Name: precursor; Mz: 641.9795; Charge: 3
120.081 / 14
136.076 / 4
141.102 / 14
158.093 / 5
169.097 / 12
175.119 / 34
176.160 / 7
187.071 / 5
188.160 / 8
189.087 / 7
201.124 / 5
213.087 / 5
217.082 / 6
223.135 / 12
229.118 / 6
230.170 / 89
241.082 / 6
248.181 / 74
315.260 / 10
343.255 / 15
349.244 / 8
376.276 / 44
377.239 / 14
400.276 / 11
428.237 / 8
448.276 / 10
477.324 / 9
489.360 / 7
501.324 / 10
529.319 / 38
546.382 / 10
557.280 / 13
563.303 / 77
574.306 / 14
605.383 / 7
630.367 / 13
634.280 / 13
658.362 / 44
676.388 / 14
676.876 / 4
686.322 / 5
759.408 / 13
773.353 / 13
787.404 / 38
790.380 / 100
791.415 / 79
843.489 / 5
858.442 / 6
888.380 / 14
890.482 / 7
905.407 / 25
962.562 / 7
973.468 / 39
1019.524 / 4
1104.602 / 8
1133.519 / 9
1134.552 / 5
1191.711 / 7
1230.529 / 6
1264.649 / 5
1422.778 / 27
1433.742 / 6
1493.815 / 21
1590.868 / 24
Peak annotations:
m/z 175.119: y1 +R
m/z 223.135: y3²⁺ +NR
m/z 574.306: y4 +E
m/z 790.380: y6 +SE
m/z 905.407: y7 +N(deam)
m/z 1133.519: y9 +VE
m/z 377.239: b1 +(tmt)-F
m/z 448.276: b2 +A
m/z 563.303: b3 +D
m/z 676.388: b4 +I
m/z 791.415: b5 +D
m/z 890.482: b6 +V
m/z 1019.524: b7 +E
m/z 1134.552: b8 +N(deam)
m/z 158.093: y1-NH3
m/z 428.237: y3-NH3
m/z 557.280: y4-NH3
m/z 686.322: y5-NH3
m/z 773.353: y6-NH3
m/z 888.380: y7-NH3
m/z 1230.529: y10-H2O
m/z 349.244: a1
m/z 187.071: AD internal
m/z 189.087: SE-CO internal
m/z 201.124: DI-CO internal
m/z 217.082: SE internal
m/z 229.118: DI internal
m/z 120.081: immonium F
m/z 230.170: cleaved tag
Interpretation: (tmt)-FADIDVEN(deam)SEENRR, 0.99
Calculated mass: 1922.9173 Da | Error: -0.3 ppm | Share of listed intensity explained: 52% | Backbone bonds with an ion: 11 of 13 | Measured neutral mass: 1922.917 Da

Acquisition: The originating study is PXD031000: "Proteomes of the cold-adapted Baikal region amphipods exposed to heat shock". The sample: organism: Eulimnogammarus cyaneus; material: whole body; mixed conditions: heat shock (24.6 °C, 24 h), control 6 °C before and after exposition, pooled reference. For digestion, trypsin was used. Measured on Q Exactive. Fragment peaks have been charge-reduced to 1+ wherever their charge could be determined.